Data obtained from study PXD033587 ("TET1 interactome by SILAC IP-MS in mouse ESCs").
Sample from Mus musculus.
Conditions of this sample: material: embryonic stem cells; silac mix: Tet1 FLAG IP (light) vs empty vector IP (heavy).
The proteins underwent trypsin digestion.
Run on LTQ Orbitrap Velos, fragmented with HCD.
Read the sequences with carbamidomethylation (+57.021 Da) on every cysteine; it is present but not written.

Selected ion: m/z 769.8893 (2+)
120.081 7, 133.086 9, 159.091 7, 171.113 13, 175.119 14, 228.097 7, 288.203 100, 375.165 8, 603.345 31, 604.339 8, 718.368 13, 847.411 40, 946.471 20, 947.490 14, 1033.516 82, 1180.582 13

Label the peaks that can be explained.
- y(2), 288.203
- y(9), 1033.516
- y(7), 847.411
- y(5), 603.345
- y(1), 175.119
- y(10), 1180.582
- b(2), 171.113
- y(6), 718.368
- Imm-F, 120.081

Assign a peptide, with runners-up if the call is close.
IGTSFSVEDISDIR
Estimated probability: 0.99
Runners-up: none

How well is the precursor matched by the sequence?
From the calculated m/z, 769.8885, an error of +1.1 ppm follows.

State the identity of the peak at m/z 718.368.
m/z 718.368: y(6), the last 6 residues (DISDIR), charge 1+.